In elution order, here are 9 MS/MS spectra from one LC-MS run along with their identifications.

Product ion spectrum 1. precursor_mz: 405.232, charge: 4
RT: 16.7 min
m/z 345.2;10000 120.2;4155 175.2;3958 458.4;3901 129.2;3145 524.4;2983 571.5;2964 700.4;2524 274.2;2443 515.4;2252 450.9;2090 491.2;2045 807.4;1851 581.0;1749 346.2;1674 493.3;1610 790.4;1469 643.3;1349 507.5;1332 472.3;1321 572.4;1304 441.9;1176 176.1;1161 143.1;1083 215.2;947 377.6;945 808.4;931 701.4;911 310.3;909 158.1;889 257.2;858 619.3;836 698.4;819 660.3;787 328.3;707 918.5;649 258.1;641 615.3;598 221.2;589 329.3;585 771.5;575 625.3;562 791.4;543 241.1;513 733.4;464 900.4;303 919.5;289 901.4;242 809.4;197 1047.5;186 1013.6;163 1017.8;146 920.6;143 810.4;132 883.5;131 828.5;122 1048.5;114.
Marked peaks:
* 120.2 = imm(F)
* 158.1 = y1-NH3
* 175.2 = y1
* 221.2 = a2
* 257.2 = y2-NH3
* 274.2 = y2
* 310.3 = b5²⁺
* 328.3 = y3-NH3
* 345.2 = y3
* 450.9 = b8-H2O²⁺
* 458.4 = y4
* 491.2 = y13³⁺ or y9-H2O²⁺
* 515.4 = b9-H2O²⁺
* 524.4 = b9²⁺
* 571.5 = y5
* 572.4 = y5 13C
* 581.0 = b10²⁺
* 619.3 = b5
* 700.4 = y6
* 701.4 = y6 13C
* 733.4 = b6
* 790.4 = b7
* 791.4 = b7 13C
* 828.5 = y7
* 900.4 = b8-H2O
* 918.5 = b8
* 919.5 = b8 13C
* 1047.5 = b9
* 1048.5 = b9 13C
Proposed sequence: FTRVDNGKELIAVR
Conf.: 99%
Bonds covered: 9 of 13
Neutral mass: 1616.899 Da

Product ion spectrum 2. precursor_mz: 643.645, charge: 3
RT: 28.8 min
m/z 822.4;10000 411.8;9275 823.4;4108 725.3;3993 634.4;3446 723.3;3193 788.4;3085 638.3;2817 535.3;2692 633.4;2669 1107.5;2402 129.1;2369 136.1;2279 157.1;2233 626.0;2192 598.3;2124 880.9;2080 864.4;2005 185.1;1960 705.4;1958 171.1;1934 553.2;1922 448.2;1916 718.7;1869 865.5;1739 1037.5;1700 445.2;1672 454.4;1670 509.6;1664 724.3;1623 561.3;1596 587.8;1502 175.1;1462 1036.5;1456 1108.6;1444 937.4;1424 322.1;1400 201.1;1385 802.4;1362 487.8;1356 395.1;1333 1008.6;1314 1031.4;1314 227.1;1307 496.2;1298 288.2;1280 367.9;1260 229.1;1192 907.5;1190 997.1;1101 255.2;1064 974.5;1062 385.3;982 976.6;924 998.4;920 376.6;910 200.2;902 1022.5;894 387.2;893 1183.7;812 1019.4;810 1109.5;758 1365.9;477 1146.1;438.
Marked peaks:
* 129.1 = y1-H2O
* 171.1 = b2
* 411.8 = y8²⁺
* 445.2 = b10-H2O²⁺
* 448.2 = y4
* 454.4 = b10²⁺
* 535.3 = y5
* 634.4 = b7-H2O
* 638.3 = y6
* 705.4 = b8-H2O
* 723.3 = b8
* 724.3 = b8 13C
* 725.3 = y7
* 802.4 = b9-H2O
* 822.4 = y8
* 823.4 = y8 13C
* 907.5 = b10
* 1022.5 = y10
* 1036.5 = b11
* 1107.5 = b12
* 1108.6 = b12 13C
* 1109.5 = y11
Proposed sequence: VASVAHSAPSEAPSCSPFGK
Conf.: 90%
Neutral mass: 1927.913 Da

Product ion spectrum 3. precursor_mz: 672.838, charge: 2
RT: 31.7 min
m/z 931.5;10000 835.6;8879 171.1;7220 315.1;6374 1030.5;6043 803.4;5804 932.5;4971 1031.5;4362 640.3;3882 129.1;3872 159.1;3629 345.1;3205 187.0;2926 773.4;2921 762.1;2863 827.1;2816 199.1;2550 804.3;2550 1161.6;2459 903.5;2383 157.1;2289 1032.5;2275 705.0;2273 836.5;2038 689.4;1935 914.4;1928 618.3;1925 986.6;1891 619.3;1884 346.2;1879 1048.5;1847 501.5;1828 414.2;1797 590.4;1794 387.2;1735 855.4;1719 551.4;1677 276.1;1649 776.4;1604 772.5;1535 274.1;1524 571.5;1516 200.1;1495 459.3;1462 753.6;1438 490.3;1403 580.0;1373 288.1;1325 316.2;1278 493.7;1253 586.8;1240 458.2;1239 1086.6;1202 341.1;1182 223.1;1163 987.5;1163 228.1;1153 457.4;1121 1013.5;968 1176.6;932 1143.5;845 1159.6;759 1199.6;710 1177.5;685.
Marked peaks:
* 157.1 = y1-H2O
* 159.1 = a2
* 187.0 = b2
* 288.1 = y2
* 315.1 = b3
* 345.1 = y6²⁺
* 387.2 = y3
* 414.2 = b4
* 490.3 = y4
* 580.0 = y10²⁺
* 618.3 = y5
* 689.4 = y6
* 803.4 = y7
* 804.3 = y7 13C
* 855.4 = b8
* 931.5 = y8
* 932.5 = y8 13C
* 1013.5 = y9-NH3
* 1030.5 = y9
* 1031.5 = y9 13C
Proposed sequence: DAQVQNAQCVLR
Conf.: 90%
Neutral mass: 1343.661 Da

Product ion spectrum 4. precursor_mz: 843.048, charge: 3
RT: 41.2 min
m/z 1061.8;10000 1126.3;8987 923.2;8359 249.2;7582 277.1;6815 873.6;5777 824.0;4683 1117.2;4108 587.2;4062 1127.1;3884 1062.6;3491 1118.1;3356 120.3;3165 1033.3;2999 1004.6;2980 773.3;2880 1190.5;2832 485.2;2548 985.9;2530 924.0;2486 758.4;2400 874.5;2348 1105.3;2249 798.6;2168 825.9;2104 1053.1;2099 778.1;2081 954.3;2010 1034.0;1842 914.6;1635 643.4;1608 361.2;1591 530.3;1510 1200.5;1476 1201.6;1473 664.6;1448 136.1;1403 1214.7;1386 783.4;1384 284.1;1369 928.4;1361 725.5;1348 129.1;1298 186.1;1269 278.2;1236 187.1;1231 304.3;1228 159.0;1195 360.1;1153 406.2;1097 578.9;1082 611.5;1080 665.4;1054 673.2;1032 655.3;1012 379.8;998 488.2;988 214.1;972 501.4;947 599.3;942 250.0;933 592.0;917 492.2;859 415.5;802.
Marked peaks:
* 120.3 = imm(F)
* 136.1 = imm(Y)
* 159.0 = imm(W)
* 249.2 = a2
* 277.1 = b2
* 304.3 = y2
* 406.2 = b3
* 530.3 = y4
* 587.2 = y5
* 655.3 = b12-H2O²⁺ or a6
* 773.3 = y6
* 824.0 = y14²⁺
* 873.6 = y15²⁺
* 923.2 = y16²⁺
* 1004.6 = y17²⁺
* 1033.3 = y18²⁺
* 1061.8 = y19²⁺
* 1117.2 = y20-H2O²⁺
* 1126.3 = y20²⁺
* 1190.5 = y21²⁺
* 1200.5 = y10
Proposed sequence: FEEGGYVVCNTKQNGQWGPEER
Conf.: 90%
Neutral mass: 2526.122 Da

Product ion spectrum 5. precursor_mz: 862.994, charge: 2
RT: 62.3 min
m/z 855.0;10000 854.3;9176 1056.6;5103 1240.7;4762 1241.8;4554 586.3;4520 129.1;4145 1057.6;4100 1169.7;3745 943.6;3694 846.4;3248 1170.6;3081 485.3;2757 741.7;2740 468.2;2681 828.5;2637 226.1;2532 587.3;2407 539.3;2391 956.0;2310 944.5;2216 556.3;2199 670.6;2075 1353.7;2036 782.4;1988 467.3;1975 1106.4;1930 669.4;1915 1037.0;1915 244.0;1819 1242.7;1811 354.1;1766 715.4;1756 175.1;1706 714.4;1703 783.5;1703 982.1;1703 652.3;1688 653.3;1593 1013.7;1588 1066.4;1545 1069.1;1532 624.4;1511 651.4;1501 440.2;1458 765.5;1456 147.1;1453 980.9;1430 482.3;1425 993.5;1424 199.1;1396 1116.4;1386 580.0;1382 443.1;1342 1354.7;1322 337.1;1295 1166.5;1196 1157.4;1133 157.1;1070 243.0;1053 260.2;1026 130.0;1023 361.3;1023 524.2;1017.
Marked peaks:
* 129.1 = y1-H2O
* 147.1 = y1
* 226.1 = b2-H2O
* 244.0 = b2
* 260.2 = y2
* 354.1 = b3-H2O
* 361.3 = y3
* 467.3 = b4-H2O
* 468.2 = b4-NH3
* 485.3 = b4
* 539.3 = b5-NH3
* 556.3 = b5
* 586.3 = y5
* 651.4 = b6-H2O
* 652.3 = b6-NH3
* 669.4 = b6
* 715.4 = y6
* 741.7 = y13²⁺
* 765.5 = b7-NH3
* 782.4 = b7
* 828.5 = y7
* 854.3 = precursor-H2O²⁺
* 943.6 = y8
* 944.5 = y8 13C
* 993.5 = b9-NH3
* 1056.6 = y9
* 1057.6 = y9 13C
* 1169.7 = y10
* 1170.6 = y10 13C
* 1240.7 = y11
* 1241.8 = y11 13C
* 1353.7 = y12
* 1354.7 = y12 13C
Proposed sequence: QDKIAILDIEPQTLK
Conf.: 99%
Bonds covered: 12 of 14
Neutral mass: 1723.973 Da

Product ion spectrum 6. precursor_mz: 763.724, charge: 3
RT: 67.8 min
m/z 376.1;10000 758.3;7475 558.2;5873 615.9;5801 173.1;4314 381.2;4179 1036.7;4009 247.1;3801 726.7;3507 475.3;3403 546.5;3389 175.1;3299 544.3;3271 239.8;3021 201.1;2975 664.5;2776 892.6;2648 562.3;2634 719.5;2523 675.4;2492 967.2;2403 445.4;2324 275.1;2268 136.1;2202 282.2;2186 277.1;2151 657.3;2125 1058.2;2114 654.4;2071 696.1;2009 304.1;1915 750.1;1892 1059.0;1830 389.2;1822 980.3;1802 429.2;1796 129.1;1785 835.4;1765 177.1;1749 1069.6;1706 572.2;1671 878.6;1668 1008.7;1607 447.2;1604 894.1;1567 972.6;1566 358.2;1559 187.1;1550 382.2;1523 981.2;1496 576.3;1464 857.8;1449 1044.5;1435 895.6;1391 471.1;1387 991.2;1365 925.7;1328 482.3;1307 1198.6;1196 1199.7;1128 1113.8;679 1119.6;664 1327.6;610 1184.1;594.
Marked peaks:
* 173.1 = a2
* 175.1 = y1
* 201.1 = b2
* 239.8 = y3²⁺
* 445.4 = b4 or y10³⁺
* 546.5 = y8²⁺
* 558.2 = b5
* 615.9 = y14³⁺
* 654.4 = b6-H2O or y15³⁺
* 835.4 = y6
* 980.3 = b16²⁺ or y15²⁺
* 1058.2 = b17²⁺
* 1069.6 = b9
* 1198.6 = b10
* 1199.7 = b10 13C
Proposed sequence: SLEDLNRQLEQQVEEFRR
Conf.: 99%
Bonds covered: 8 of 17
Neutral mass: 2288.150 Da

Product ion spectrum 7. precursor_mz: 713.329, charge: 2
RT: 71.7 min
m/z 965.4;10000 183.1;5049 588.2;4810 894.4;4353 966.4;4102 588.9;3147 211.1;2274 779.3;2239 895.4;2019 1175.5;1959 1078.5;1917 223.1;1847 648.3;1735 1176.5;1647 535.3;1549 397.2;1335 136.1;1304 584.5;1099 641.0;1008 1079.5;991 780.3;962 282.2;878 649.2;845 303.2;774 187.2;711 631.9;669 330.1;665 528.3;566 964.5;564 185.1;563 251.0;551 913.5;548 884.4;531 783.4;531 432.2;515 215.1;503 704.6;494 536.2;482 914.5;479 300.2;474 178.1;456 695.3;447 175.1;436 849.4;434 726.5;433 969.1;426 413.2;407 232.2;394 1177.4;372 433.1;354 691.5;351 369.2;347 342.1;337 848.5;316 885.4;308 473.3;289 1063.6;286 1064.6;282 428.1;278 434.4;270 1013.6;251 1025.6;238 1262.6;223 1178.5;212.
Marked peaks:
* 175.1 = y1
* 215.1 = y2-NH3
* 223.1 = a2
* 232.2 = y2
* 251.0 = b2
* 303.2 = y3
* 330.1 = b3-H2O
* 432.2 = y4
* 535.3 = y5
* 536.2 = y5 13C
* 588.2 = y11²⁺
* 631.9 = y12²⁺
* 648.3 = y6
* 649.2 = y6 13C
* 779.3 = y7
* 780.3 = y7 13C
* 894.4 = y8
* 895.4 = y8 13C
* 965.4 = y9
* 966.4 = y9 13C
* 1078.5 = y10
* 1079.5 = y10 13C
* 1175.5 = y11
* 1262.6 = y12
Proposed sequence: YSPIADMLCEAGR
Conf.: 90%
Neutral mass: 1424.643 Da

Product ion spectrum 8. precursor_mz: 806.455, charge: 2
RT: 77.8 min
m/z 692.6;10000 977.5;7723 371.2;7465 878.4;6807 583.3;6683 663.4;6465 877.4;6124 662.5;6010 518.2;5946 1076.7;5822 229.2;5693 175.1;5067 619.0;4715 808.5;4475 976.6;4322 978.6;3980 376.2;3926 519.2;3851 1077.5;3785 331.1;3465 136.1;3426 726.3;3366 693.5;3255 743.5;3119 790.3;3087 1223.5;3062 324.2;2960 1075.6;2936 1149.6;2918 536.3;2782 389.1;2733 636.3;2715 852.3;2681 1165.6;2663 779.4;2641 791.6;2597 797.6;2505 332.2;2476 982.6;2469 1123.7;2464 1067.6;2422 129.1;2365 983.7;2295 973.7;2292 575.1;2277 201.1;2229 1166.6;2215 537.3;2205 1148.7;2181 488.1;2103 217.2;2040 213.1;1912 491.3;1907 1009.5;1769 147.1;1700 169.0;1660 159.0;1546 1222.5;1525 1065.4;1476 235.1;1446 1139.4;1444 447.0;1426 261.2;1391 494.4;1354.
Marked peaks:
* 159.0 = imm(W)
* 175.1 = y1
* 201.1 = a2
* 229.2 = b2
* 331.1 = y2
* 376.2 = b3
* 447.0 = b4
* 583.3 = y9²⁺
* 619.0 = y10²⁺
* 692.6 = y11²⁺
* 743.5 = y5
* 797.6 = precursor-H2O²⁺
* 1148.7 = y9-NH3
* 1165.6 = y9
* 1166.6 = y9 13C
Proposed sequence: VEFAPLLVPWERR
Conf.: 99%
Bonds covered: 6 of 12
Neutral mass: 1610.895 Da

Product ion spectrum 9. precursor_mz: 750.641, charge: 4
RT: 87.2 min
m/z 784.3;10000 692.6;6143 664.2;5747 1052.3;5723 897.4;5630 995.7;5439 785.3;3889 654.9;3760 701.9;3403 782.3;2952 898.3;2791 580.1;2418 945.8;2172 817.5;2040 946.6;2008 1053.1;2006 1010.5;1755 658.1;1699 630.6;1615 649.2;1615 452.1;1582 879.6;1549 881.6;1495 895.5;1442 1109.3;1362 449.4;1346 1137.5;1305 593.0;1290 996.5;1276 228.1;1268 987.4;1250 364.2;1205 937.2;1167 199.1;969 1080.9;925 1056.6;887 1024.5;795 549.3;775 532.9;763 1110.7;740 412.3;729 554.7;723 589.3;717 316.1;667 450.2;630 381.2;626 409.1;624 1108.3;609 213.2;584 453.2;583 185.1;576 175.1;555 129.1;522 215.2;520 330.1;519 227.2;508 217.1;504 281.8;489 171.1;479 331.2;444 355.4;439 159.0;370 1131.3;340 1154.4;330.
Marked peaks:
* 129.1 = b2
* 175.1 = y1
* 228.1 = b3
* 364.2 = y6²⁺ or y3-NH3
* 381.2 = y3
* 412.3 = b5
* 449.4 = y8²⁺
* 452.1 = y4
* 453.2 = y4 13C
* 549.3 = b6
* 580.1 = y5
* 593.0 = b16³⁺ or y16-H2O³⁺
* 664.2 = b18³⁺
* 701.9 = b19³⁺
* 784.3 = y7
* 785.3 = y7 13C
* 879.6 = b16-H2O²⁺
* 897.4 = y8
* 898.3 = y8 13C
* 937.2 = b17-H2O²⁺
* 945.8 = b17²⁺
* 995.7 = b18²⁺
* 1010.5 = y9
* 1052.3 = b19²⁺
* 1137.5 = b21²⁺
Proposed sequence: AGVLAHLEEERDLKITDVIIGFQACCR
Conf.: 90%
Neutral mass: 2998.535 Da

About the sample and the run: Sample source (organism): Mus musculus. Experimental condition: strain: C57BL/6; material: jejunum enterocytes. Proteins were digested with trypsin. Fragmentation was done with HCD. Fragments were measured at unit resolution, so match them within 0.5 m/z.